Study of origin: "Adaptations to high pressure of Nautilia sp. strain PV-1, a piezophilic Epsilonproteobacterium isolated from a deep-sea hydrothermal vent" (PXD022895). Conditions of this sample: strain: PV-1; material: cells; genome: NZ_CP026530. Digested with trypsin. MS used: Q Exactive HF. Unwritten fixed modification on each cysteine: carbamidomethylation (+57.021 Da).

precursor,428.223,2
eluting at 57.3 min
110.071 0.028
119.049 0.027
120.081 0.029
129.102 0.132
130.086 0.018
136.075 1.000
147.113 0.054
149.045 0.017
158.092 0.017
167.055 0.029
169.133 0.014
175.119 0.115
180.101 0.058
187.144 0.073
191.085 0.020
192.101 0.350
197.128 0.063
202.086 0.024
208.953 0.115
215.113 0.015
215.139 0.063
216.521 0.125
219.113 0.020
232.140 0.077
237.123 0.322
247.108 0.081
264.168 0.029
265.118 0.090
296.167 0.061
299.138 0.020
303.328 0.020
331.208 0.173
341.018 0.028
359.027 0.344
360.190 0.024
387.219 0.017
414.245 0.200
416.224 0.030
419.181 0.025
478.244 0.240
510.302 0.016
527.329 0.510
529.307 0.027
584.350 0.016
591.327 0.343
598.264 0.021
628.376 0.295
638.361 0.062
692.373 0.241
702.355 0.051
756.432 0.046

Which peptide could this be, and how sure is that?
YTLM(+15.99)VGR
Posterior probability: 0.99

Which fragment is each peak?
136.075 → imm(Y)
158.092 → y1-NH3
175.119 → y1
187.144 → int TL-CO
197.128 → int TL-H2O
215.113 → y2-NH3
215.139 → int TL
232.140 → y2
237.123 → a2
247.108 → b2-H2O
264.168 → y5-CH4SO^2
265.118 → b2
296.167 → y5^2
331.208 → y3
360.190 → b3-H2O
414.245 → y4-CH4SO
478.244 → y4
527.329 → y5-CH4SO
591.327 → y5
628.376 → y6-CH4SO
692.373 → y6

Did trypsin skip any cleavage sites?
Zero.